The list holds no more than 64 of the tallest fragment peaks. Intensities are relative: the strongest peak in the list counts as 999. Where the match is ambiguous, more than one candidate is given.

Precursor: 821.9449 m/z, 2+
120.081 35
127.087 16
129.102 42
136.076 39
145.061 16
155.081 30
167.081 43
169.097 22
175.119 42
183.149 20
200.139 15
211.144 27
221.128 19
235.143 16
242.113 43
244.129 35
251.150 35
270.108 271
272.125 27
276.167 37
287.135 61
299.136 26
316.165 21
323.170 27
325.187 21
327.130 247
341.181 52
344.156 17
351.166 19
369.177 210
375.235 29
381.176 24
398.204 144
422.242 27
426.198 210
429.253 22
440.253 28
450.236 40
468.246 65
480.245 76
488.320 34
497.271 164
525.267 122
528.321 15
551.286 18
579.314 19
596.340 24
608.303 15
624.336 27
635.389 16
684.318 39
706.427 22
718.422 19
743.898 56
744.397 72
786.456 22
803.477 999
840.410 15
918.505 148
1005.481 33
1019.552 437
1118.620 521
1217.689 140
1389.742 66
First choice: VGPD[Carbamidomethyl]VVTDPAFLVTR (confidence 0.80); or [Carbamidomethyl]-VGPDVVTDPAFLVTR (confidence 0.10)
Protein's organism: Homo sapiens
Identified fragments under the best match:
120.081  immonium F
127.087  internal GP-CO
129.102  a2
155.081  internal GP
169.097  internal PA
175.119  y1
242.113  internal PD[Carbamidomethyl]-CO
244.129  internal D[Carbamidomethyl]V-CO
270.108  internal PD[Carbamidomethyl]
272.125  internal D[Carbamidomethyl]V
276.167  y2
316.165  internal PAF
327.130  internal GPD[Carbamidomethyl]
369.177  internal PD[Carbamidomethyl]V
375.235  y3
398.204  a4
426.198  b4
429.253  internal PAFL
468.246  internal PD[Carbamidomethyl]VV
488.320  y4
497.271  a5
525.267  b5
528.321  internal PAFLV
596.340  a6
624.336  b6
635.389  y5
684.318  internal PD[Carbamidomethyl]VVTD
706.427  y6
743.898  y13²⁺
744.397  y13²⁺+i
786.456  y7-NH3
803.477  y7
840.410  b8
918.505  y8
1019.552  y9
1118.620  y10
1217.689  y11
1389.742  y12

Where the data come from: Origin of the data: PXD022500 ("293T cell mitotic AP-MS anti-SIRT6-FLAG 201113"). The specimen is from Homo sapiens. The sample: strain: HEK293T; material: cells; treatment: paclitaxel (mitotic arrest); time: mitosis; medium: DMEM with 10% fetal bovine serum; extract: anti-FLAG immunoprecipitation, in-gel digest. Cleaved with trypsin. Peptides were fragmented with HCD and the spectra were recorded on Q Exactive HF.